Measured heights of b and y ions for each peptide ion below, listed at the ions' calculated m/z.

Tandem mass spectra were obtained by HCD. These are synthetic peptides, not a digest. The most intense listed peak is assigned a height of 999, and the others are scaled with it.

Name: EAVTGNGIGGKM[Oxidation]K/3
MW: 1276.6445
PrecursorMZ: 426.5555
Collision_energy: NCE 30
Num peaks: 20
147.113 76 y1
201.087 173 b2
240.136 46 y4 2+
268.647 40 y5 2+
294.148 138 y2
300.155 8 b3
325.189 28 y6 2+
353.699 130 y7 2+
410.721 180 y8 2+
439.232 591 y9 2+
479.265 83 y4
489.755 999 y10 2+
536.286 849 y5
539.290 141 y11 2+
574.808 10 y12 2+
649.370 111 y6
706.392 214 y7
820.435 60 y8
877.456 106 y9
978.504 39 y10

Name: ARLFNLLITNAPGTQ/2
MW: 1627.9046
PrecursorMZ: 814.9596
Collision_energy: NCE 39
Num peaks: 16
147.076 548 y1
248.124 377 y2
305.146 88 y3
402.198 999 y4
414.758 22 b7 2+
473.235 98 y5
488.298 58 b4
602.341 102 b5
614.364 29 b11 2+
715.425 236 b6
828.509 337 b7
941.593 149 b8
1042.641 55 b9
1156.684 335 b10
1227.721 124 b11
1381.795 19 b13

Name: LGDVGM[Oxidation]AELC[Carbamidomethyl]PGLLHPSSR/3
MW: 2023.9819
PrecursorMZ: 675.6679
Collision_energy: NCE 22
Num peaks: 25
171.113 19 b2
175.119 16 y1
286.140 160 b3
292.151 23 y5 2+
385.208 138 b4
442.230 28 b5
446.236 167 y4
482.272 157 y9 2+
562.287 138 y10 2+
583.295 126 y5
589.265 74 b6
618.830 176 y11 2+
660.302 78 b7
683.351 239 y12 2+
696.379 64 y6
718.869 484 y13 2+
790.384 125 b15 2+
792.387 257 y14 2+
820.898 999 y15 2+
870.432 110 y16 2+
902.429 22 b9
927.945 52 y17 2+
956.456 103 y18 2+
963.537 101 y9
1062.459 44 b10

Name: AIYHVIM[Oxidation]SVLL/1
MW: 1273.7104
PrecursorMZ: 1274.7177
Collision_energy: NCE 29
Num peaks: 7
485.251 460 b4
584.319 999 b5
697.403 617 b6
844.439 402 b7
931.471 244 b8
1030.539 323 b9
1143.623 378 b10